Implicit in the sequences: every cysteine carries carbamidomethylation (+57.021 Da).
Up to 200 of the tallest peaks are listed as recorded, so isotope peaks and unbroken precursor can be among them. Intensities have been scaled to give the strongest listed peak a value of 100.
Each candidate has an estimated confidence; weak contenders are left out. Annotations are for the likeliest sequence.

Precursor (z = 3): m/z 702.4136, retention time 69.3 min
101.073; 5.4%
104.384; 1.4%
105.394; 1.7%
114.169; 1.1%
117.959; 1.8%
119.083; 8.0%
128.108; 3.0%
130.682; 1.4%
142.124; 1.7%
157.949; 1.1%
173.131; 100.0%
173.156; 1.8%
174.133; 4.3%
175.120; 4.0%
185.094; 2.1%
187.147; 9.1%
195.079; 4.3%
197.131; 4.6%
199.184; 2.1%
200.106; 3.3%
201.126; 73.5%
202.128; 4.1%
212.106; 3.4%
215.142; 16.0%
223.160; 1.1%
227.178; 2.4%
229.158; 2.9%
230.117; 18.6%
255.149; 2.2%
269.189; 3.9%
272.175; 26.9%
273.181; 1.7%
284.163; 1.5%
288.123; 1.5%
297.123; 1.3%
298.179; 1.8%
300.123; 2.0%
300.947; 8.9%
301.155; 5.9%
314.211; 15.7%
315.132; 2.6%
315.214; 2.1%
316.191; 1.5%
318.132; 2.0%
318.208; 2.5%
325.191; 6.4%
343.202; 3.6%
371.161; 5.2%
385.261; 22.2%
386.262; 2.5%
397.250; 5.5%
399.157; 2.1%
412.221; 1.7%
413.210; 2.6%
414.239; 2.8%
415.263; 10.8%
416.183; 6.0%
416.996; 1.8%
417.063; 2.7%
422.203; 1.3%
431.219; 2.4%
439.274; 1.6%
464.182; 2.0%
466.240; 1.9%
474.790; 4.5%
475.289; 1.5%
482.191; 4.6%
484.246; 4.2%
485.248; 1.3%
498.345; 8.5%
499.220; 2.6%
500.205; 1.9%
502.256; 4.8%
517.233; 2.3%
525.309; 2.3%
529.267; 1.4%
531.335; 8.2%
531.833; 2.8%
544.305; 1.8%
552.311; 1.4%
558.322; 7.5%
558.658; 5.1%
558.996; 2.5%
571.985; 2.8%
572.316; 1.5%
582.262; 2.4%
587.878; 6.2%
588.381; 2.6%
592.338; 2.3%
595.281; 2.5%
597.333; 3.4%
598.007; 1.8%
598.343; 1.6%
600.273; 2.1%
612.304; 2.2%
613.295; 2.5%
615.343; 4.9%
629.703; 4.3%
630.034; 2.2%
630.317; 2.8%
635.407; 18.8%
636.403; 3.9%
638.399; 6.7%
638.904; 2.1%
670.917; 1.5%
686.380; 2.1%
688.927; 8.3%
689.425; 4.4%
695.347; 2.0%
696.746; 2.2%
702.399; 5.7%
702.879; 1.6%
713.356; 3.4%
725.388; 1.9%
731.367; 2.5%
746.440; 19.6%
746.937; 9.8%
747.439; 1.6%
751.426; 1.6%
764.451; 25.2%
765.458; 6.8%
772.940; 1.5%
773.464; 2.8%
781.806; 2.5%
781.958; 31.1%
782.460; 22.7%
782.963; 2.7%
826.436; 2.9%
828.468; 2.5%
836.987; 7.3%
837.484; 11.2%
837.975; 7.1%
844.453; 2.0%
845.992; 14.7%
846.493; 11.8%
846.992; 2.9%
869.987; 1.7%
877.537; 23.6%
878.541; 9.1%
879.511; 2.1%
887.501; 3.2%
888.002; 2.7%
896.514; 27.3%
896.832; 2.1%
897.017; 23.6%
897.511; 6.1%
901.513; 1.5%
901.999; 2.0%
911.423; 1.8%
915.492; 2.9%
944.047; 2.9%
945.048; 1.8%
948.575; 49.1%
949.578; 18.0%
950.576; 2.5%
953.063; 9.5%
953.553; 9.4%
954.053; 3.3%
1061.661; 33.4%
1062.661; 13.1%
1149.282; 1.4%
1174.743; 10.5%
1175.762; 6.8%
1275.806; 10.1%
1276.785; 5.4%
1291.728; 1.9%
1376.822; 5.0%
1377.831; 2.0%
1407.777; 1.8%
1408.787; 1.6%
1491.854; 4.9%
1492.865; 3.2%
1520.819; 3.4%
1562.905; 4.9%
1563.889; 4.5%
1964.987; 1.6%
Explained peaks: 175.120 = y_1 +R | 272.175 = y_2 +P | 385.261 = y_3 +L | 498.345 = y_4 +I | 635.407 = y_5 +H | 318.208 = y_5++ | 764.451 = y_6 +E | 877.537 = y_7 +I | 439.274 = y_7++ | 948.575 = y_8 +A | 474.790 = y_8++ | 1061.661 = y_9 +L | 531.335 = y_9++ | 1174.743 = y_10 +L | 587.878 = y_10++ | 1275.806 = y_11 +T | 638.399 = y_11++ | 688.927 = y_12++ +T | 1491.854 = y_13 +D | 746.440 = y_13++ | 1562.905 = y_14 +A | 781.958 = y_14++ | 845.992 = y_15++ +Q | 896.514 = y_16++ +T | 953.063 = y_17++ +I | 201.126 = b_2 +SI | 314.211 = b_3 +I | 415.263 = b_4 +T | 255.149 = y_2-NH3 | 836.987 = y_15-H2O++ | 837.484 = y_15-NH3++ | 887.501 = y_16-H2O++ | 944.047 = y_17-H2O++ | 397.250 = b_4-H2O | 525.309 = b_5-H2O | 597.333 = b_6-NH3 | 173.131 = a_2 | 696.746 = precursor-NH3+++ | 187.147 = int IT-CO | 197.131 = int IT-H2O | 199.184 = int II-CO | 200.106 = int QA | 212.106 = int TQ-H2O | 215.142 = int IT | 227.178 = int II | 230.117 = int TQ | 288.123 = int ADT | 298.179 = int TTL-H2O | 300.123 = int DTT-H2O | 301.155 = int TQA | 315.132 = int QAD | 316.191 = int TTL | 318.132 = int DTT | 325.191 = int ITQ-H2O | 343.202 = int ITQ | 414.239 = int ITQA | 416.183 = int TQAD | 431.219 = int DTTL | 101.073 = imm Q | 174.133 = a_2 13C | 202.128 = b_2 13C | 273.181 = y_2 13C | 315.214 = b_3 13C | 386.262 = y_3 13C | 475.289 = y_8++ 13C | 531.833 = y_9++ 13C | 588.381 = y_10++ 13C | 638.904 = y_11++ 13C | 689.425 = y_12++ 13C | 746.937 = y_13++ 13C | 747.439 = y_13++ 13C2 | 765.458 = y_6 13C | 782.460 = y_14++ 13C | 782.963 = y_14++ 13C2 | 846.493 = y_15++ 13C | 846.992 = y_15++ 13C2 | 878.541 = y_7 13C | 888.002 = y_16-H2O++ 13C | 897.017 = y_16++ 13C | 897.511 = y_16++ 13C2 | 949.578 = y_8 13C | 950.576 = y_8 13C2 | 1062.661 = y_9 13C | 1492.865 = y_13 13C
Match: SIITQADTTLLAIEHILPR
P(correct): 99%
Mods: none | Chemical formula: C94H161N25O29 | Bond coverage: 17 of 18 | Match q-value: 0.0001 | Protein match: Class I SAM-dependent methyltransferase (RAK27_15310, A0AAW9KD34) | Protein's organism: Carnobacterium maltaromaticum | Measured neutral mass: 2104.219 Da | Residues whose order the peaks leave open: S1-I2

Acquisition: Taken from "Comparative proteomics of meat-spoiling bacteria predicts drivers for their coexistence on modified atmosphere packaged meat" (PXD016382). The sample: material: bacterial cells; medium: meat simulation medium; time: exponential growth phase. For digestion, trypsin was used. The instrument in this experiment was Q Exactive HF-X; ions were fragmented by HCD.